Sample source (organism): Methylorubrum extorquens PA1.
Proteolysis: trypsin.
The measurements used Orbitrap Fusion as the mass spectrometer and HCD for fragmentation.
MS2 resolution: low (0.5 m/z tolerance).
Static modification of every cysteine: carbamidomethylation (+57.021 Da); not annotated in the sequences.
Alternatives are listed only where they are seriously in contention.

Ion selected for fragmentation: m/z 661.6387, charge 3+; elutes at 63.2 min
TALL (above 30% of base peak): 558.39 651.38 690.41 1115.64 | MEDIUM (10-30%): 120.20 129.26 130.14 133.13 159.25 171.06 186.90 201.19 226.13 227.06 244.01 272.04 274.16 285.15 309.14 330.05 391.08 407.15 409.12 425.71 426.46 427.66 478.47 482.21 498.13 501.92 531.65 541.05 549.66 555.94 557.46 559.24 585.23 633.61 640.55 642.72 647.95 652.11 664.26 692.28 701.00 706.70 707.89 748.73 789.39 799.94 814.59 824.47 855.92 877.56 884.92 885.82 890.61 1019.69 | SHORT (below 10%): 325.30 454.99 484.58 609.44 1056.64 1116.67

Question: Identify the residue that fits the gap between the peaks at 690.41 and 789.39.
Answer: Delta = 98.98; match: valine (V) (residue mass 99.07).

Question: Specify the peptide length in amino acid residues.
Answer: 16 residues in total.

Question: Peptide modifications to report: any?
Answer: Modifications to report: none.

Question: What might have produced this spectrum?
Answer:
#1 CTFCLWPQTVGGHTYR (confidence 99%)

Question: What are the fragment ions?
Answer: y10²⁺ at 558.39; y6 at 690.41; y10 at 1115.64; y11²⁺ at 651.38; imm(W) at 159.25; y8 at 890.61; b3 at 409.12; y7 at 789.39; b5-H2O at 664.26; y12²⁺ at 707.89; imm(F) at 120.20; b14-H2O²⁺ at 814.59; a1 at 133.13; y10 iso1 at 1116.67

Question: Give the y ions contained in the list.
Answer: y6, y7, y8, y10, y11 and y12.